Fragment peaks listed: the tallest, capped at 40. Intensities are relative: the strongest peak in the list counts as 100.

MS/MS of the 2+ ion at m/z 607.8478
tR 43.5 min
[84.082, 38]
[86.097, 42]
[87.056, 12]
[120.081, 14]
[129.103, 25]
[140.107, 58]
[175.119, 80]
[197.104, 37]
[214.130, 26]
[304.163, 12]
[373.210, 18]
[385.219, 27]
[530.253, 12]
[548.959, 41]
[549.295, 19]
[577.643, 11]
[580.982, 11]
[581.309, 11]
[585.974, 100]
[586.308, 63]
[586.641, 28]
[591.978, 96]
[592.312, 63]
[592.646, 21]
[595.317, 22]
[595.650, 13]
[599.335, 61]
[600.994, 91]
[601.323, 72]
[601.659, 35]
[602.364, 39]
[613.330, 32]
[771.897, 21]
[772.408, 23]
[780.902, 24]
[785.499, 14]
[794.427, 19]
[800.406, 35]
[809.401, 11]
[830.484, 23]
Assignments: y1 +R (175.119), y5 (602.364), y7 +LD (830.484), b3 +RLD (385.219), b5 +LD (613.330), b5-H2O (595.317), prec-NH3^2 (599.335), Imm-L/I (86.097)
Peptide: RLDLDAAK(prop)TR (0.30)
Observed mass: 1213.681 Da

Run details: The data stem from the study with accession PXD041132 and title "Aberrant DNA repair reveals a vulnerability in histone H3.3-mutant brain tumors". Sample from Homo sapiens. Sample conditions: strain: U2OS; material: cells (histone gel bands from total extract). Digest: trypsin. Acquired on Q Exactive HF with HCD.